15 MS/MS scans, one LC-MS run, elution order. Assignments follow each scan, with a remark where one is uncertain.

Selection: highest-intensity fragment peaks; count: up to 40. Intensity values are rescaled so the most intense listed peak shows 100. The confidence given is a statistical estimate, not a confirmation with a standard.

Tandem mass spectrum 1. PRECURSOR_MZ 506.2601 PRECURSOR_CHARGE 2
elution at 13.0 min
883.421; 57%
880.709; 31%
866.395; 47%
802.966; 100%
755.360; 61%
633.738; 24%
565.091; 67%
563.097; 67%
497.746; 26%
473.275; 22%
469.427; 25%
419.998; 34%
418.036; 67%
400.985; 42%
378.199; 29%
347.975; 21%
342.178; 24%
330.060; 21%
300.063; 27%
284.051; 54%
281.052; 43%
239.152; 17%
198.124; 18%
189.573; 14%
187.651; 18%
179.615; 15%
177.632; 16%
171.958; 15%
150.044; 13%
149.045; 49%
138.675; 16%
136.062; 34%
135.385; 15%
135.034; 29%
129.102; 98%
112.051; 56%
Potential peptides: not identified

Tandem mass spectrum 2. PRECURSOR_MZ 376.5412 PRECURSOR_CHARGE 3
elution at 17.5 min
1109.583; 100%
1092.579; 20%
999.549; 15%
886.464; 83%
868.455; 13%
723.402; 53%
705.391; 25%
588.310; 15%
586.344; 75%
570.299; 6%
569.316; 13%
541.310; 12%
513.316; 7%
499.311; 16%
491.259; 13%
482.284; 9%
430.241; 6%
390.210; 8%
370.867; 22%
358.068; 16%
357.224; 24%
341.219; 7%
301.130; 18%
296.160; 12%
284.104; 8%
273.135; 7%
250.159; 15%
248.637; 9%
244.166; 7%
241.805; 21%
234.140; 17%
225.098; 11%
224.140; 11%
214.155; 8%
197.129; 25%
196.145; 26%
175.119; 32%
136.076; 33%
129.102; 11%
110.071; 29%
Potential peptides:
#1 QLYHSPARR: very high
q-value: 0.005; Species: Homo sapiens
Identified fragments:
1109.583; 100% <?>
1092.579; 20% <?>
999.549; 15% <y8>
886.464; 83% <y7>
868.455; 13% <y7-H2O>
723.402; 53% <y6>
705.391; 25% <y6-H2O>
588.310; 15% <?>
586.344; 75% <y5>
570.299; 6% <?>
569.316; 13% <y5-NH3>
541.310; 12% <?>
513.316; 7% <?>
499.311; 16% <y4>
491.259; 13% <?>
482.284; 9% <y4-NH3>
430.241; 6% <?>
390.210; 8% <?>
370.867; 22% <precursor-NH3^3>
358.068; 16% <?>
357.224; 24% <?>
341.219; 7% <?>
301.130; 18% <int(YH)>
296.160; 12% <y7^3>
284.104; 8% <?>
273.135; 7% <int(YH-CO)>
250.159; 15% <y4^2>
248.637; 9% <?>
244.166; 7% <?>
241.805; 21% <y6^3>
234.140; 17% <?>
225.098; 11% <int(HS)>
224.140; 11% <b2-H2O>
214.155; 8% <a2>
197.129; 25% <?>
196.145; 26% <?>
175.119; 32% <y1>
136.076; 33% <imm. Y>
129.102; 11% <?>
110.071; 29% <imm. H>
Looks chimeric with: RLSPSPTSQR/3 at m/z 376.88, with 357.224 -> b3; 390.210 -> y3; 491.259 -> y4; 541.310 -> b5; 588.310 -> y5

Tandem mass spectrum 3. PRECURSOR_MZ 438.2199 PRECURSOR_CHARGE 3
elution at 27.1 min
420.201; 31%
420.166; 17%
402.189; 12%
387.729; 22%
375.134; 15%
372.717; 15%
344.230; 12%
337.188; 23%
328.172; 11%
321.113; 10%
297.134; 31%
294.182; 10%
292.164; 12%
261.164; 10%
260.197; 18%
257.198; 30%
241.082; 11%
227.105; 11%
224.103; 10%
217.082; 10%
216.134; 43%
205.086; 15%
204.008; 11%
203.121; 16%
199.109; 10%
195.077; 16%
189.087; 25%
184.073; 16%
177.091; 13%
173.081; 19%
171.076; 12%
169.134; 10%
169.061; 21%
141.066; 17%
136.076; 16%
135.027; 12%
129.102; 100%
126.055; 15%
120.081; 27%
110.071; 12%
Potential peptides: none found

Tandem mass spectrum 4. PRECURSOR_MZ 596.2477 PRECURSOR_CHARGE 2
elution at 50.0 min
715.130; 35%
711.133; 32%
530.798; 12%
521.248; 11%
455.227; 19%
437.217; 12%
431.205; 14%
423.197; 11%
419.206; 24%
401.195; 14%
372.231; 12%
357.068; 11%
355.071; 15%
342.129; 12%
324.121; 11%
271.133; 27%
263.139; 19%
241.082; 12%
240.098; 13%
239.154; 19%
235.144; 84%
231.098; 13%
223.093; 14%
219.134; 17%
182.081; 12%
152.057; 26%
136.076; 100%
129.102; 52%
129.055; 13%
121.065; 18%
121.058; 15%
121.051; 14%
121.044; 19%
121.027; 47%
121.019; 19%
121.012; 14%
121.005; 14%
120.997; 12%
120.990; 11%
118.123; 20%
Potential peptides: unknown

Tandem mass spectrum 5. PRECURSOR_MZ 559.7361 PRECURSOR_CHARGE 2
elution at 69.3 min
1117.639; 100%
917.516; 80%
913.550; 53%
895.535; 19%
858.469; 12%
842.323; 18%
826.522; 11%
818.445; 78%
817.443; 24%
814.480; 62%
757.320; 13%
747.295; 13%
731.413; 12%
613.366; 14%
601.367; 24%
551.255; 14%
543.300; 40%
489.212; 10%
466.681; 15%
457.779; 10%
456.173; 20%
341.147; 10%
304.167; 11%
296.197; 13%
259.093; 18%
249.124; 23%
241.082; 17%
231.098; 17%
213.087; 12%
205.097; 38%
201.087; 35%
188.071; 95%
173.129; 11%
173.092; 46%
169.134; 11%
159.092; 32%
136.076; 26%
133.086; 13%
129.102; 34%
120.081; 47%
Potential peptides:
#1 EEIPENDSW: moderate
Identified fragments:
1117.639; 100% <?>
917.516; 80% <?>
913.550; 53% <?>
895.535; 19% <?>
858.469; 12% <?>
842.323; 18% <?>
826.522; 11% <?>
818.445; 78% <?>
817.443; 24% <?>
814.480; 62% <?>
757.320; 13% <?>
747.295; 13% <y6>
731.413; 12% <?>
613.366; 14% <?>
601.367; 24% <?>
551.255; 14% <?>
543.300; 40% <?>
489.212; 10% <?>
466.681; 15% <?>
457.779; 10% <?>
456.173; 20% <?>
341.147; 10% <?>
304.167; 11% <?>
296.197; 13% <?>
259.093; 18% <b2>
249.124; 23% <?>
241.082; 17% <b2-H2O>
231.098; 17% <a2>
213.087; 12% <?>
205.097; 38% <y1>
201.087; 35% <?>
188.071; 95% <?>
173.129; 11% <?>
173.092; 46% <?>
169.134; 11% <?>
159.092; 32% <imm. W>
136.076; 26% <?>
133.086; 13% <?>
129.102; 34% <?>
120.081; 47% <?>

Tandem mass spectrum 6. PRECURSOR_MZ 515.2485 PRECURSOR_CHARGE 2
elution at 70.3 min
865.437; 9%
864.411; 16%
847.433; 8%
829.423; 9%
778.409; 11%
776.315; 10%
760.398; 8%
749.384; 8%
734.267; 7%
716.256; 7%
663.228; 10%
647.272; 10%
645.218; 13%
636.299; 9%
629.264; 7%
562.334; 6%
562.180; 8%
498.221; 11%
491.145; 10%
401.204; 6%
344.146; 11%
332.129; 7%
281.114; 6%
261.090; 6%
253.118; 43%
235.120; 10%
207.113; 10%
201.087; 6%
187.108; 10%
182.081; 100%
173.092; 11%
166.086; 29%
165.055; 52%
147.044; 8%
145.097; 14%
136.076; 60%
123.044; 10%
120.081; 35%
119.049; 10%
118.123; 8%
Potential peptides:
#1 EASLVNYSF: moderate
Identified fragments:
865.437; 9% <?>
864.411; 16% <b8>
847.433; 8% <?>
829.423; 9% <?>
778.409; 11% <?>
776.315; 10% <?>
760.398; 8% <?>
749.384; 8% <?>
734.267; 7% <?>
716.256; 7% <?>
663.228; 10% <?>
647.272; 10% <?>
645.218; 13% <?>
636.299; 9% <?>
629.264; 7% <?>
562.334; 6% <?>
562.180; 8% <?>
498.221; 11% <?>
491.145; 10% <?>
401.204; 6% <b4>
344.146; 11% <?>
332.129; 7% <?>
281.114; 6% <?>
261.090; 6% <?>
253.118; 43% <y2>
235.120; 10% <?>
207.113; 10% <?>
201.087; 6% <b2>
187.108; 10% <?>
182.081; 100% <?>
173.092; 11% <a2>
166.086; 29% <y1>
165.055; 52% <?>
147.044; 8% <?>
145.097; 14% <?>
136.076; 60% <imm. Y>
123.044; 10% <?>
120.081; 35% <imm. F>
119.049; 10% <?>
118.123; 8% <?>

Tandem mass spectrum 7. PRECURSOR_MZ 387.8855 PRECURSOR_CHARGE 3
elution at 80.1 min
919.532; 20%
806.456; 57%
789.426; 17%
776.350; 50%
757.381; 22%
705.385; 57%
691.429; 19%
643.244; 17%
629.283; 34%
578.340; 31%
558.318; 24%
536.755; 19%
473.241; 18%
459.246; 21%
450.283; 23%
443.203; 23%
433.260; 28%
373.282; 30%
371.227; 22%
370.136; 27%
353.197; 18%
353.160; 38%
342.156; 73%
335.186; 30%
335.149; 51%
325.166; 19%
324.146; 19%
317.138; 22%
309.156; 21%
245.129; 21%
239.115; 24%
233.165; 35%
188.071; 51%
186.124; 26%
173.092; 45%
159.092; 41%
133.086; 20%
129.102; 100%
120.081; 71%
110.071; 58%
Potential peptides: unassigned
A peptide near this m/z would explain some peaks: PFLDIQKRF/3 at m/z 388.56, with 245.129 -> b2; 450.283 -> y3; 473.241 -> b4; 578.340 -> y4; 691.429 -> y5; 806.456 -> y6; 919.532 -> y7

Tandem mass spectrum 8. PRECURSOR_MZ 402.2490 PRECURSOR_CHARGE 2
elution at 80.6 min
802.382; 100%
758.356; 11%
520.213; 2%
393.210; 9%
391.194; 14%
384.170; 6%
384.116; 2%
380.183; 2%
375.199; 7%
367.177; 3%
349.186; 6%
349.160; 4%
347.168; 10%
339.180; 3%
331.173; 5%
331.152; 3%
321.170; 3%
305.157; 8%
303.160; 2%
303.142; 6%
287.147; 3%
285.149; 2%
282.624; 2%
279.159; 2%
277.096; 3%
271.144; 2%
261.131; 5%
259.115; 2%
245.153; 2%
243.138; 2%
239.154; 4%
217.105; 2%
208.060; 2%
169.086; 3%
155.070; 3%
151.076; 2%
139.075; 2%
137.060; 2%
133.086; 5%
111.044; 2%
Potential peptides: no reliable match

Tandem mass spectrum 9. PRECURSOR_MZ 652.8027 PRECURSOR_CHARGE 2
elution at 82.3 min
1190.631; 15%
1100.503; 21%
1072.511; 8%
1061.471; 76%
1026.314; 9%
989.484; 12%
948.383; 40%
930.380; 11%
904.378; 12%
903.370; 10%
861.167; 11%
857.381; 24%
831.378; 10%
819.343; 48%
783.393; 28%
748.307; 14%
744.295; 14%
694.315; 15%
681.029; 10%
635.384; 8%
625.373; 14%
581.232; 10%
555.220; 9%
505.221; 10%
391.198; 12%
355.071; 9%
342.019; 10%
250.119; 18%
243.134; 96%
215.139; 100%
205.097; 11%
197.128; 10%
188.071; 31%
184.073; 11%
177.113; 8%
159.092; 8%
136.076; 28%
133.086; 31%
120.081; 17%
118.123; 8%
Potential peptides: not identified
A peptide near this m/z would explain some peaks: LEIEAENHYW/2 at m/z 652.30, with 205.097 -> y1; 243.134 -> b2; 505.221 -> y3; 748.307 -> y5; 819.343 -> y6; 948.383 -> y7; 1061.471 -> y8

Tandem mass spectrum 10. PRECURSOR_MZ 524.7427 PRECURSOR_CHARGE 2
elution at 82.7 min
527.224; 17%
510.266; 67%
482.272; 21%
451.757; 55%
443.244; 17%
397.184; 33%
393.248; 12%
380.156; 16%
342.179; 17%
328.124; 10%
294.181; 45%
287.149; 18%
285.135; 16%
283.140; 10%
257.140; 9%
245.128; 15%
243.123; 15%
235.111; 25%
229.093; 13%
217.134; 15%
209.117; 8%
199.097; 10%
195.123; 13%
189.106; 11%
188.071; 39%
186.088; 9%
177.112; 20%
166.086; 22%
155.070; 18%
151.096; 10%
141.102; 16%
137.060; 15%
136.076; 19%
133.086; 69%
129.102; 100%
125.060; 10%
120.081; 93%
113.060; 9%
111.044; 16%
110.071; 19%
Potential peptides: unknown

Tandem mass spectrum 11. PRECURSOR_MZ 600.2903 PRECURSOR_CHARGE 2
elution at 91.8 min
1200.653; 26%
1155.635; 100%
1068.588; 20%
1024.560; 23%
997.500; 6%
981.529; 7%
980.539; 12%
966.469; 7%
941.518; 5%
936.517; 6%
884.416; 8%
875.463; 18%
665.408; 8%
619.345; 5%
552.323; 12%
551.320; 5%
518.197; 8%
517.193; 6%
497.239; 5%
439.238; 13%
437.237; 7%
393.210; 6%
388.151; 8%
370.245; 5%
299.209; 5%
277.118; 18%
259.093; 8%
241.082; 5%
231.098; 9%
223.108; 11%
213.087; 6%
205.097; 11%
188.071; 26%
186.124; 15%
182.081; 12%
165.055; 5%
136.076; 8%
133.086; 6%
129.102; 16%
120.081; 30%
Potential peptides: unknown

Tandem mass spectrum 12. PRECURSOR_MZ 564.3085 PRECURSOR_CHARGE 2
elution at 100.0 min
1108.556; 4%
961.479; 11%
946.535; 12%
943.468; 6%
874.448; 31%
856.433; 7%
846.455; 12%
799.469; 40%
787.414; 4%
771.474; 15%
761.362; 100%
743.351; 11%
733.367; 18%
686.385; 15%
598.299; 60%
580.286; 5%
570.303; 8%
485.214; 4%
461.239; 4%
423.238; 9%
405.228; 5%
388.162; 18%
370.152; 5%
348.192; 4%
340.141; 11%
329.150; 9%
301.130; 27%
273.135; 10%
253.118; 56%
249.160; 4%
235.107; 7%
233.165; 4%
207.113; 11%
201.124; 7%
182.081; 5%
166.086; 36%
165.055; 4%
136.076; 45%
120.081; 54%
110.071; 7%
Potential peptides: unassigned
A peptide near this m/z would explain some peaks: HYSPIYLSF/2 at m/z 563.78, with 166.086 -> y1; 253.118 -> y2; 301.130 -> b2; 388.162 -> b3; 485.214 -> b4; 598.299 -> b5; 761.362 -> b6; 874.448 -> b7; 961.479 -> b8

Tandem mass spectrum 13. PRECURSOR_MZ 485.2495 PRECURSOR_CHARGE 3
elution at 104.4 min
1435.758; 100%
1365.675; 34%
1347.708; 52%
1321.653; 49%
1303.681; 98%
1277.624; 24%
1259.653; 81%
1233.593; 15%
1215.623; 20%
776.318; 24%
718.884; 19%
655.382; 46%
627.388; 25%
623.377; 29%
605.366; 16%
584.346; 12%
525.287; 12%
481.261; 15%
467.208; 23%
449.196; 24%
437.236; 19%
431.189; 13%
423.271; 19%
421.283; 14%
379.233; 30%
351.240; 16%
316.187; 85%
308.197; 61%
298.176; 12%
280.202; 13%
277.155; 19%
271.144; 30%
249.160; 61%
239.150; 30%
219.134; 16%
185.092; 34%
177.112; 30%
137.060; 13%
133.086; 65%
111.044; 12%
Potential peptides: none found

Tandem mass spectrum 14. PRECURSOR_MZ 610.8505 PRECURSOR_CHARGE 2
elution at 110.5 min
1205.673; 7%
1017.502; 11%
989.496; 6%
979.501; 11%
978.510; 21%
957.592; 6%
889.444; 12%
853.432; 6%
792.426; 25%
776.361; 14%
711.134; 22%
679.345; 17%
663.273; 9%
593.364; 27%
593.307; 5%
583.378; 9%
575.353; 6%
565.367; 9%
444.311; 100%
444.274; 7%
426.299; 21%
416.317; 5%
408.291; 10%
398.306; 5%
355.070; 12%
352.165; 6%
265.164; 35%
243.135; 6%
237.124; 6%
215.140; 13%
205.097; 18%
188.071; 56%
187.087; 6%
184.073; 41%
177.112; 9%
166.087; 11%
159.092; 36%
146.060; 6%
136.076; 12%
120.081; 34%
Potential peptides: unknown

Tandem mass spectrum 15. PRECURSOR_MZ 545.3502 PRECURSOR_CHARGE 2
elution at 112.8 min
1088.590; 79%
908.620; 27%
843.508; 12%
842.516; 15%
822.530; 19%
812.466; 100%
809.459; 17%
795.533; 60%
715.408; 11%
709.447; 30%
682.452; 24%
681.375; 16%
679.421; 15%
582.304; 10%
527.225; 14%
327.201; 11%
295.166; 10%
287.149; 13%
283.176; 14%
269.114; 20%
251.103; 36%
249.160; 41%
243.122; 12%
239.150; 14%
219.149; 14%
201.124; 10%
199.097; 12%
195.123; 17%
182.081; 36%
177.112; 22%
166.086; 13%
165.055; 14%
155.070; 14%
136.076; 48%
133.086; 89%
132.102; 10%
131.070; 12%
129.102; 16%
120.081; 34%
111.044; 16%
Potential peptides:
#1 KVLEVLLLY: moderate
Identified fragments:
1088.590; 79% <?>
908.620; 27% <b8>
843.508; 12% <?>
842.516; 15% <?>
822.530; 19% <?>
812.466; 100% <?>
809.459; 17% <?>
795.533; 60% <b7>
715.408; 11% <?>
709.447; 30% <?>
682.452; 24% <b6>
681.375; 16% <?>
679.421; 15% <?>
582.304; 10% <?>
527.225; 14% <?>
327.201; 11% <?>
295.166; 10% <y2>
287.149; 13% <?>
283.176; 14% <?>
269.114; 20% <?>
251.103; 36% <?>
249.160; 41% <?>
243.122; 12% <?>
239.150; 14% <?>
219.149; 14% <?>
201.124; 10% <?>
199.097; 12% <?>
195.123; 17% <?>
182.081; 36% <y1>
177.112; 22% <?>
166.086; 13% <?>
165.055; 14% <?>
155.070; 14% <?>
136.076; 48% <imm. Y>
133.086; 89% <?>
132.102; 10% <?>
131.070; 12% <?>
129.102; 16% <?>
120.081; 34% <?>
111.044; 16% <?>

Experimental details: The sample originates from Homo sapiens. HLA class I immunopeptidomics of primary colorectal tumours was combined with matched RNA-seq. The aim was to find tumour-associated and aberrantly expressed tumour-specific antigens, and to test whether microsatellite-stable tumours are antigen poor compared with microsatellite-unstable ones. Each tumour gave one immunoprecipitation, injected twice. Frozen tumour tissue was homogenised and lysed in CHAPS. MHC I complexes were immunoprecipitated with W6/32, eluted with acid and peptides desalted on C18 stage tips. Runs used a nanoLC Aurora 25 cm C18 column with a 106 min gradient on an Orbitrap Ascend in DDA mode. The sample: material: primary tumor tissue (sigmoid colon); clinical group: colon adenocarcinoma; extract: HLA class I peptides (W6/32 immunoprecipitation). The peptides went into the measurement without being digested by a protease. Acquired on Orbitrap Ascend.